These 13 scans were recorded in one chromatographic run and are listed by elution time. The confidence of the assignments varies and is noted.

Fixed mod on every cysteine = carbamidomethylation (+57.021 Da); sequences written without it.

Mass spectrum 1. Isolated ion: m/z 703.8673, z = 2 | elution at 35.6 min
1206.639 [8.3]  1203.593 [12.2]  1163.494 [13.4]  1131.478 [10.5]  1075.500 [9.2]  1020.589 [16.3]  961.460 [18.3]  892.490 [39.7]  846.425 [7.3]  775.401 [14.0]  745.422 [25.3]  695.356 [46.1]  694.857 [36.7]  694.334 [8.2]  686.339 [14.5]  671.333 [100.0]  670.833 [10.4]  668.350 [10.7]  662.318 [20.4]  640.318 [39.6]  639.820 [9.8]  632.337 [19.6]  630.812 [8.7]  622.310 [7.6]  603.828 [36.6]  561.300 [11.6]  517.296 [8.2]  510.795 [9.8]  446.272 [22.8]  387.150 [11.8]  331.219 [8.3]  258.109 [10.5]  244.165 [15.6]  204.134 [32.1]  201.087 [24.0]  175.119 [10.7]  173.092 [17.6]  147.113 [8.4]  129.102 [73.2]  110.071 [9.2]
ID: AEGEKFLADNKGK
Estimated confidence: secure
Next best: n/a
Fragment assignments:
  129.102 y1-H2O
  147.113 y1
  173.092 a2
  201.087 b2
  204.134 y2
  258.109 b3
  387.150 b4
  446.272 y4
  510.795 y9^2
  561.300 y5
  603.828 y11^2
  630.812 b12^2
  632.337 y6
  662.318 b6
  668.350 y12^2
  694.857 p-H2O^2
  695.356 p-NH3^2
  745.422 y7
  775.401 b7
  892.490 y8
  961.460 b9
  1020.589 y9
  1075.500 b10
  1203.593 b11
  1206.639 y11

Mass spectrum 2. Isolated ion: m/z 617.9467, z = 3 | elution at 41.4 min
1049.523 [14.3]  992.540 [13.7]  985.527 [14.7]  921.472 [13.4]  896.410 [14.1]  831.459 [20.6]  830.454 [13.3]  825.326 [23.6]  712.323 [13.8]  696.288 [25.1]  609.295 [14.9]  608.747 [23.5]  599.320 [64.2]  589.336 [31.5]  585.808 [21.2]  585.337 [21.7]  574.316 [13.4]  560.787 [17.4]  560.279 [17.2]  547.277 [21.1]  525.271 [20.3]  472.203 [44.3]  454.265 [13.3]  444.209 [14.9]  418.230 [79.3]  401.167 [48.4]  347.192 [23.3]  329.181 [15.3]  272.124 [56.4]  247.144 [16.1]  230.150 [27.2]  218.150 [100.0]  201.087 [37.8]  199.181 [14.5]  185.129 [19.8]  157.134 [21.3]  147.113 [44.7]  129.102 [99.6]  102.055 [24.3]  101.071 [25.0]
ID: EGELNDKQLEDGM[Oxidation]TEK
Estimated confidence: probable
Next best: n/a
Fragment assignments:
  101.071 Q immonium
  102.055 a1
  129.102 y1-H2O
  147.113 y1
  696.288 y6
  712.323 y12^2
  825.326 y7
  896.410 b8-H2O

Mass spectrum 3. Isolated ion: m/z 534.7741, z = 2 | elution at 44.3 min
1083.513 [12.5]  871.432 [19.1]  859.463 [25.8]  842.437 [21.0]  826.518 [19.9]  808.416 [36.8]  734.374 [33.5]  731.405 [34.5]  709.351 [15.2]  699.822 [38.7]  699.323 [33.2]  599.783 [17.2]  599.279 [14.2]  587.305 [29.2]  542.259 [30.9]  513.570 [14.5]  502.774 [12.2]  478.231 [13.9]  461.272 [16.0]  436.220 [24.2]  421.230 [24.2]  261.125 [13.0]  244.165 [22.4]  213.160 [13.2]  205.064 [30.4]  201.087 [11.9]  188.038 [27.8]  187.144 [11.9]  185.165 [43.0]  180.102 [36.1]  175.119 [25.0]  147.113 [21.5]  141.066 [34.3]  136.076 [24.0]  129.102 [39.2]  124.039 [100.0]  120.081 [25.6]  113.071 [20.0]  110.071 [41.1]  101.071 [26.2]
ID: IM[Oxidation]VDFKGDK
Estimated confidence: probable
Next best: n/a
Fragment assignments:
  120.081 F immonium
  129.102 y1-H2O
  147.113 y1
  261.125 b2
  478.231 y8^2
  502.774 p-CH4SO^2
  709.351 y6
  808.416 y7
Probable second peptide in the scan: GM[Oxidation]AENPDHFFQHR, charge 3, m/z 534.57; its peaks: y1 175.119, b2 205.064, y4 587.305, y5 734.374, y6 871.432, y8 1083.513

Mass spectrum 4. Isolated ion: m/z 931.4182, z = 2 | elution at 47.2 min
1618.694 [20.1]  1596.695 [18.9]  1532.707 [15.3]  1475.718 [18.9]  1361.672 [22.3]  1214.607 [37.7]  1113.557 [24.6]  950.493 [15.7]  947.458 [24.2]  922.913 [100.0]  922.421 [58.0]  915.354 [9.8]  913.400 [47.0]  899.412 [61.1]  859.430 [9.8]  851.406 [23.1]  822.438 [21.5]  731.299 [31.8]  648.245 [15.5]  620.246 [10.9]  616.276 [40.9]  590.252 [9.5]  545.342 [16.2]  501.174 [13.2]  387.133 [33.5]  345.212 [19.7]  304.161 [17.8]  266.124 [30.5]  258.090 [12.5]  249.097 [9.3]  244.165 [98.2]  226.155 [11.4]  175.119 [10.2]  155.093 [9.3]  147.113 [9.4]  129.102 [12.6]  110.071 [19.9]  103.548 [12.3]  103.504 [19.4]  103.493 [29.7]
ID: CPENFTYQGKEYTPK
Estimated confidence: probable
Next best: n/a
Fragment assignments:
  129.102 y1-H2O
  147.113 y1
  226.155 y2-H2O
  244.165 y2
  258.090 b2
  345.212 y3
  387.133 b3
  501.174 b4
  620.246 a5
  648.245 b5
  822.438 y7
  851.406 y14^2
  922.421 p-H2O^2
  922.913 p-NH3^2
  950.493 y8
  1113.557 y9
  1214.607 y10
  1361.672 y11
  1475.718 y12
  1618.694 b13

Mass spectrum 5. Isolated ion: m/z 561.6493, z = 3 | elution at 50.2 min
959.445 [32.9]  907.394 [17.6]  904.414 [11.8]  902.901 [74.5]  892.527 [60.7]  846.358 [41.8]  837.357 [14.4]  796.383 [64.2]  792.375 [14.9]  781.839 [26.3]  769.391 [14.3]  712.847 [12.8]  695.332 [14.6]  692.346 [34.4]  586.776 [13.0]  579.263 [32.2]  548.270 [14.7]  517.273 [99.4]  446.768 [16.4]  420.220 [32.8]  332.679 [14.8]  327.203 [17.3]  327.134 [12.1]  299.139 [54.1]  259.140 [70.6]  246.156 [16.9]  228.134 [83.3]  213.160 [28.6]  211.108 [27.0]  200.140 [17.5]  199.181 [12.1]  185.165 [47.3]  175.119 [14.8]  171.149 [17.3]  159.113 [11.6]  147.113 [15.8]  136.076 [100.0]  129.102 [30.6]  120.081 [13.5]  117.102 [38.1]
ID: AHQQNIVPVVHEALK
Estimated confidence: probable
Next best: n/a
Fragment assignments:
  129.102 y1-H2O
  147.113 y1
  446.768 y8^2
  579.263 b5
  692.346 b6
  892.527 y8
Probable second peptide in the scan: VQVILECTEHKDSGMPGTSR, charge 4, m/z 561.77; its peaks: y1 175.119, b2 228.134, b3 327.203, y4 420.220, y5 517.273, y9 907.394

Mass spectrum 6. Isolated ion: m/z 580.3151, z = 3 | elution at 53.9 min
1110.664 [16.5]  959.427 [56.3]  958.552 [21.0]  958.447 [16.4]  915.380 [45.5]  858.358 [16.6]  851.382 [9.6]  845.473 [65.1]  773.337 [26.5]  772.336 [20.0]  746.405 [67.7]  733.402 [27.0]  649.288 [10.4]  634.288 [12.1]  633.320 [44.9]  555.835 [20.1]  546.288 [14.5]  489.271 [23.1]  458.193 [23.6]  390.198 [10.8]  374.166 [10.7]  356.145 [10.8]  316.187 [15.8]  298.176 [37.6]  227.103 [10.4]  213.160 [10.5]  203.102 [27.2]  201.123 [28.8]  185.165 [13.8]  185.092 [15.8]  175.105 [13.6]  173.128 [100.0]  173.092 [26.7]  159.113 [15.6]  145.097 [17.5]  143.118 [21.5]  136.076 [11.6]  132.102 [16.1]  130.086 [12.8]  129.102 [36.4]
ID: TATPEEPDQVVIKGVR
Estimated confidence: uncertain
Next best: n/a
Fragment assignments:
  145.097 a2
  173.092 b2
  489.271 y13^3
  555.835 y10^2
  733.402 y13^2
  1110.664 y10
Probable second peptide in the scan: TTIVLSGVNEK, charge 2, m/z 580.83; its peaks: b2 203.102, b3 316.187, y3 390.198, y5 546.288, y6 633.320, y7 746.405, y8 845.473, y9 958.552

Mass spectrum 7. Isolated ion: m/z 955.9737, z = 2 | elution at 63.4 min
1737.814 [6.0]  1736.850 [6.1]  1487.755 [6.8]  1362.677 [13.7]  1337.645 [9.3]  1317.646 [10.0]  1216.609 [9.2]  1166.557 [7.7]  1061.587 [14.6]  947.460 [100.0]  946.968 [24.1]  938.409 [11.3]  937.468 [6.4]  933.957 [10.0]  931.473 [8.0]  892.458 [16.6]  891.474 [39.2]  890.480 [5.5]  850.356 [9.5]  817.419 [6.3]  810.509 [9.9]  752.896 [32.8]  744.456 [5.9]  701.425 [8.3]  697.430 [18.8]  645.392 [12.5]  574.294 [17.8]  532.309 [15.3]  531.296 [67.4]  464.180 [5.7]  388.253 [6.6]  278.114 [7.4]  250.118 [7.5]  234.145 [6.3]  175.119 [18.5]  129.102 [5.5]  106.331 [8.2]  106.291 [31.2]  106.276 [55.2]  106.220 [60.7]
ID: NYEGLTGDIAFRPSSQR
Estimated confidence: probable
Next best: n/a
Fragment assignments:
  175.119 y1
  250.118 a2
  278.114 b2
  464.180 b4
  531.296 y9^2
  574.294 y5
  752.896 y14^2
  817.419 y15^2
  850.356 b8
  931.473 y8-NH3
  946.968 p-H2O^2
  947.460 p-NH3^2
  1061.587 y9
  1216.609 y11-NH3
  1317.646 y12-NH3
  1337.645 b12
  1487.755 y14-NH3

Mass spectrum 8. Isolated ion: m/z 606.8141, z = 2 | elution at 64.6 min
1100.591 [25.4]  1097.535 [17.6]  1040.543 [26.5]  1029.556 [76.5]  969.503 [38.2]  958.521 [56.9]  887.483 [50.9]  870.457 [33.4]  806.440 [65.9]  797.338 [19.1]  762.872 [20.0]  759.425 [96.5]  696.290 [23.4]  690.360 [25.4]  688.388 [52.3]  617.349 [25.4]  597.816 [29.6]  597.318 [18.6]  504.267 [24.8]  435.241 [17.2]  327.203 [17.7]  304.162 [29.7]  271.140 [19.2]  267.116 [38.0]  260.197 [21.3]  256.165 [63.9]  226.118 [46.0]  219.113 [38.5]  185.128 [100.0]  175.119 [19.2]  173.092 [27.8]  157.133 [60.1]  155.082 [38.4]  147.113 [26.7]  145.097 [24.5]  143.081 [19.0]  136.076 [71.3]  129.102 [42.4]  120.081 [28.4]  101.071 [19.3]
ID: ATAYGFIAAAEK
Estimated confidence: probable
Next best: n/a
Fragment assignments:
  120.081 F immonium
  129.102 y1-H2O
  136.076 Y immonium
  145.097 a2
  147.113 y1
  155.082 b2-H2O
  173.092 b2
  226.118 b3-H2O
  256.165 internal-IAA
  327.203 internal-IAAA
  597.816 p-H2O^2
  806.440 y8
  969.503 y9
  1040.543 y10

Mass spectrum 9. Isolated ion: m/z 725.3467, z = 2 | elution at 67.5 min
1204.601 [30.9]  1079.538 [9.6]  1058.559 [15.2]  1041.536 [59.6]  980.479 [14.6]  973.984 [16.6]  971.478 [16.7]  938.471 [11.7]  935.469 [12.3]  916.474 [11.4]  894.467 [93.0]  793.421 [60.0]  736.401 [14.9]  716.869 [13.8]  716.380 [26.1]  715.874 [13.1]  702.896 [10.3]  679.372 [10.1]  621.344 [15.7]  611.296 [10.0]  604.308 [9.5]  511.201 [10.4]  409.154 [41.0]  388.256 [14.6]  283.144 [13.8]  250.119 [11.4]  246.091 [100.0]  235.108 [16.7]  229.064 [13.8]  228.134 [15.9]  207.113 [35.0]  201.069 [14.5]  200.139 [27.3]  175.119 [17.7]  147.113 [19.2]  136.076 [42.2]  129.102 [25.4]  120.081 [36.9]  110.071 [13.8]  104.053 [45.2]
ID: MNYFTGGYQGALK
Estimated confidence: secure
Next best: n/a
Fragment assignments:
  104.053 M immonium
  120.081 F immonium
  129.102 y1-H2O
  136.076 Y immonium
  147.113 y1
  229.064 b2-NH3
  246.091 b2
  388.256 y4
  409.154 b3
  679.372 y6
  736.401 y7
  793.421 y8
  894.467 y9
  1041.536 y10
  1204.601 y11

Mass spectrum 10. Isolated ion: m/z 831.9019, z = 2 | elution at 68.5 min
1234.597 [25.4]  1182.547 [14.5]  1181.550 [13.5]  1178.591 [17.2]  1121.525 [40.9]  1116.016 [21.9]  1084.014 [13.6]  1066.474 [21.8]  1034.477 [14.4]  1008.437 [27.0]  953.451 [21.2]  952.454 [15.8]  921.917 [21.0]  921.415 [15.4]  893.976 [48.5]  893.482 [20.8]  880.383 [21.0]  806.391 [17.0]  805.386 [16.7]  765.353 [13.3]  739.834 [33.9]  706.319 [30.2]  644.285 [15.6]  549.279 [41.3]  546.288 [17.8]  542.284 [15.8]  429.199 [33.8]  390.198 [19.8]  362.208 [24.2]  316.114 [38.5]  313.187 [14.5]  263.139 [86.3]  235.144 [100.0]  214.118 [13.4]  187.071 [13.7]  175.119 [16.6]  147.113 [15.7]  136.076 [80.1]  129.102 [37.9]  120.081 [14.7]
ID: ADEIILQDTDPNYR
Estimated confidence: secure
Next best: n/a
Fragment assignments:
  136.076 Y immonium
  175.119 y1
  187.071 b2
  316.114 b3
  429.199 b4
  542.284 b5
  549.279 y4
  765.353 y6
  880.383 y7
  1008.437 y8
  1121.525 y9
  1234.597 y10
Probable second peptide in the scan: YVVMSAPSKDDTPM[Oxidation]FVCGVNEK, charge 3, m/z 830.72; its peaks: y1 147.113, b2 263.139, b3 362.208, y3 390.198, y5 546.288, y6 706.319, y7 805.386, y8 952.454

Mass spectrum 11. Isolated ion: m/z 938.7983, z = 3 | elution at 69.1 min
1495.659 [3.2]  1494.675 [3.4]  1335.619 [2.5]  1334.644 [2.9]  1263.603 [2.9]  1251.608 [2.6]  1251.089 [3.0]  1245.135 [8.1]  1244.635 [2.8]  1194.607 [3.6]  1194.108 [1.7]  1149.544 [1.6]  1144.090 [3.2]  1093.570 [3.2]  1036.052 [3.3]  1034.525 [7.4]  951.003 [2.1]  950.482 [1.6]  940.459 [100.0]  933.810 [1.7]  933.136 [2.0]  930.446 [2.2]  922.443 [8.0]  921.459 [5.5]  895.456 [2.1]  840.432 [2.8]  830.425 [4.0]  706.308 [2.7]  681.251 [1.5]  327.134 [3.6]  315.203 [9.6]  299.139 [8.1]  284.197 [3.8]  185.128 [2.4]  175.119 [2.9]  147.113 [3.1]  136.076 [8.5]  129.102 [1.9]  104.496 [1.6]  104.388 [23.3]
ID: YYTTTDGILEKENPEDREFVVPAK
Estimated confidence: uncertain
Next best: n/a
Fragment assignments:
  129.102 y1-H2O
  136.076 Y immonium
  147.113 y1
  299.139 a2
  315.203 y3
  327.134 b2
  1194.108 y21^2
  1194.607 y21^2+i
  1244.635 y22^2
  1334.644 b23^2

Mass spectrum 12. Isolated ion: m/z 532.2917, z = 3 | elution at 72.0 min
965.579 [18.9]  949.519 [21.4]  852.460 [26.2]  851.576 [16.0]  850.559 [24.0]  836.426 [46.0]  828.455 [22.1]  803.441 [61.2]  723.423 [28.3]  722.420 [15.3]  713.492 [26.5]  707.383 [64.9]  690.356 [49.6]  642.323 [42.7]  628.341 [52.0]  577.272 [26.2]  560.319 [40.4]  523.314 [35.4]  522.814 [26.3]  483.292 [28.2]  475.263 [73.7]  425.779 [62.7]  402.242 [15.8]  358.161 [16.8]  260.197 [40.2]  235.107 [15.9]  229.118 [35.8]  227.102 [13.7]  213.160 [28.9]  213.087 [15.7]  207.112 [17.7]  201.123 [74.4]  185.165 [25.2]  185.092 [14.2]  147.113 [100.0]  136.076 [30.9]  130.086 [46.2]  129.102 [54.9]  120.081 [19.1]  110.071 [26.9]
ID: LVVPFSSKDNSVFR
Estimated confidence: uncertain
Next best: n/a
Fragment assignments:
  120.081 F immonium
  185.165 a2
  213.160 b2
  628.341 b12-H2O^2
  642.323 y11^2
Probable second peptide in the scan: DLEFGTGGLR, charge 2, m/z 532.77; its peaks: b2 229.118, b3 358.161, y6 560.319, y7 707.383, y8 836.426

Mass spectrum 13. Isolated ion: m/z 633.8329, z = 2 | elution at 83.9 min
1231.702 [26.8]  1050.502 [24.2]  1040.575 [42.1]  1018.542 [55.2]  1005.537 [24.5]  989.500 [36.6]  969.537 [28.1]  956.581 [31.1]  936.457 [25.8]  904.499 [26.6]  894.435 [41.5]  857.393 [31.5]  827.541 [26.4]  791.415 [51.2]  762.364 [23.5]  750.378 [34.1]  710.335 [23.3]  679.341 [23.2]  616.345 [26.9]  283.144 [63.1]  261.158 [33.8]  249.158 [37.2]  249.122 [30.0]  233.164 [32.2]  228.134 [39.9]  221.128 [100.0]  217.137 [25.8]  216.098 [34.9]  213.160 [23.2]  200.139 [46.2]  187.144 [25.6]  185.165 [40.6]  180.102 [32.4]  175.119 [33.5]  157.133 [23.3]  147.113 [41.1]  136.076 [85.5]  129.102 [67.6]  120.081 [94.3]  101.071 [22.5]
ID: TFNLSDIDLTK
Estimated confidence: probable
Next best: n/a
Fragment assignments:
  120.081 F immonium
  129.102 y1-H2O
  147.113 y1
  221.128 a2
  249.122 b2
  791.415 y7
  904.499 y8
  1018.542 y9

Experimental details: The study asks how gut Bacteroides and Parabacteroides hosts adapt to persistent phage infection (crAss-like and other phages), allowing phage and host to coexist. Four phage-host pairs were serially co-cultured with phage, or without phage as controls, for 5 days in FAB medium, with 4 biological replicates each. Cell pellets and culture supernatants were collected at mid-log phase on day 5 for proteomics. The proteins had been digested by trypsin. Data were collected with HCD fragmentation on Orbitrap Exploris 480.